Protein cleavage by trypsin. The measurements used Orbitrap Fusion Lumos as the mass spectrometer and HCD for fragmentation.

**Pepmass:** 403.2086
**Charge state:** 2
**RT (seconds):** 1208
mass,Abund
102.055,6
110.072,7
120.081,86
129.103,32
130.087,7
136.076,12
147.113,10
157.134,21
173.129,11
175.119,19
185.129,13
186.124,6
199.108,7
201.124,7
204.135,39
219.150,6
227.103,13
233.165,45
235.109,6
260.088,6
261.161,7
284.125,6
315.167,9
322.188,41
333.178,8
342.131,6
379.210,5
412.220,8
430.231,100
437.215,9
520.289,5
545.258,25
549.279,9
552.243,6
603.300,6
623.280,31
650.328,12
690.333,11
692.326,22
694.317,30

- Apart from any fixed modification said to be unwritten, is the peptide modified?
  No reportable modification.

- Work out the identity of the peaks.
  immonium E = 102.055; immonium F = 120.081; y1-H2O = 129.103; y1-NH3 = 130.087; y1 = 147.113; y2-H2O = 186.124; int PE-CO = 199.108; y2 = 204.135; int PE = 227.103; a2 = 233.165; b2 = 261.161; int PEG = 284.125; y3-H2O = 315.167; y3 = 333.178; int DPE = 342.131; y4-H2O = 412.220; y4 = 430.231; y5 = 545.258; y6 = 692.326

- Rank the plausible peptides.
  LFDPEGK
Estimated probability: 99%

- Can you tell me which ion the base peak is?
  Ion: y4. m/z: 430.231. Corresponds to the last 4 residues (PEGK), charge 1+.

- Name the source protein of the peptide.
  Acetylornithine aminotransferase, chloroplastic/mitochondrial (WIN1, Q9M8M7), residues 88 to 94; the same sequence is also encoded elsewhere (other genes: 3).

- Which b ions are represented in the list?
  b2.